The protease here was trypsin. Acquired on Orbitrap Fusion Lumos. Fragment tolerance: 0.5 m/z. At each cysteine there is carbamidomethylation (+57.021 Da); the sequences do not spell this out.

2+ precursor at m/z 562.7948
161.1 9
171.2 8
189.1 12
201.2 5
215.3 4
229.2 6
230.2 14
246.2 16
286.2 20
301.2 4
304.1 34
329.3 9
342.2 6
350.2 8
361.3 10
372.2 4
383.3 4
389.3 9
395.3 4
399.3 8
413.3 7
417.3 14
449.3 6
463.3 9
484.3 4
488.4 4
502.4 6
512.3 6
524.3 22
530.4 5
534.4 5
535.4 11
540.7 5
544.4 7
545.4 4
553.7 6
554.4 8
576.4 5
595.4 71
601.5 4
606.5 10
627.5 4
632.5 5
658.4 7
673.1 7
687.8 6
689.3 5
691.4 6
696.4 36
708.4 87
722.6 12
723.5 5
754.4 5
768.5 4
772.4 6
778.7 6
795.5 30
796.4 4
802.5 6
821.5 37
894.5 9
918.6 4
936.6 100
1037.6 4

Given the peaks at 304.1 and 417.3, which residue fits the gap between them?
The difference is 113.2, which corresponds to leucine or isoleucine (L/I), residue mass 113.1.

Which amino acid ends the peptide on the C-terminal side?
Lysine, K.

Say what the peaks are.
246.2 = y2 +VK, 361.3 = y3 +D, 524.3 = y4 +Y, 595.4 = y5 +A, 708.4 = y6 +L, 821.5 = y7 +L, 936.6 = y8 +D, 1037.6 = y9 +T, 189.1 = b2 +ST, 304.1 = b3 +D, 417.3 = b4 +L, 530.4 = b5 +L, 601.5 = b6 +A, 229.2 = y2-NH3, 691.4 = y6-NH3, 918.6 = y8-H2O, 171.2 = b2-H2O, 286.2 = b3-H2O, 399.3 = b4-H2O, 512.3 = b5-H2O, 161.1 = a2, 389.3 = a4, 502.4 = a5

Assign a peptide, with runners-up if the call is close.
STDLLAYDVK
Reliability: 0.99
Alternatives: none in contention